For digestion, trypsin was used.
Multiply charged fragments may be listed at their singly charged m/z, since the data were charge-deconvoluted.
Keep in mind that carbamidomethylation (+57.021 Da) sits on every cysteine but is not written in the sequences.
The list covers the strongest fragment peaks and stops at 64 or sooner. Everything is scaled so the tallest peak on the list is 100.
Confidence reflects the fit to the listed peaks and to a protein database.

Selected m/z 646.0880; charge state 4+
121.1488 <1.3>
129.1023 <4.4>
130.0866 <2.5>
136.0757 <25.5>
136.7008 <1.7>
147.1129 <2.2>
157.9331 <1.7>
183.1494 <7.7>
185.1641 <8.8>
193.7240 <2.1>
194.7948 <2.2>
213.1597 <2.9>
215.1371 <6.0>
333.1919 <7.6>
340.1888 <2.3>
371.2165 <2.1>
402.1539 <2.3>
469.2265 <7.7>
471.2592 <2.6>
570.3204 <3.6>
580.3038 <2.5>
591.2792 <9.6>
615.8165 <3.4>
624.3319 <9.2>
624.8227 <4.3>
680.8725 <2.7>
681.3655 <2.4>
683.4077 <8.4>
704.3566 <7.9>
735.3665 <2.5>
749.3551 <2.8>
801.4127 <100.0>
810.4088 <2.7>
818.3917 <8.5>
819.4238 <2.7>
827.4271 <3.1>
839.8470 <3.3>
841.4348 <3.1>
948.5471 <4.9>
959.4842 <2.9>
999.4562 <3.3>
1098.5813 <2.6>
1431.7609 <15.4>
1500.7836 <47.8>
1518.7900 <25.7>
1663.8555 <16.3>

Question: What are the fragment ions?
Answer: y1-H2O = 129.1023, y1-NH3 = 130.0866, immonium Y = 136.0757, y1 = 147.1129, internal VL-CO = 185.1641, internal VL = 213.1597, y2 = 333.1919, internal LPE = 340.1888, internal PIEE = 469.2265, b4 = 471.2592, b5 = 570.3204, y4 = 591.2792, b11-NH3 2+ = 615.8165, b11 2+ = 624.3319, b12 2+ = 680.8725, b6 = 683.4077, y5 = 704.3566, y6 = 801.4127, b15 2+ = 841.4348, b13 = 1431.7609, b14-H2O = 1500.7836, b14 = 1518.7900, b15-H2O = 1663.8555

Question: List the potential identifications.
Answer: KQDVVLPENHSIASYVPIEEWK
Probability: 99%
Other contenders: none

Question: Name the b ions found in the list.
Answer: b4, b5, b6, b11, b12, b13, b14 and b15.

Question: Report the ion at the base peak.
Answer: m/z 801.4127, ion y6, the last 6 residues (PIEEWK), charge 1+.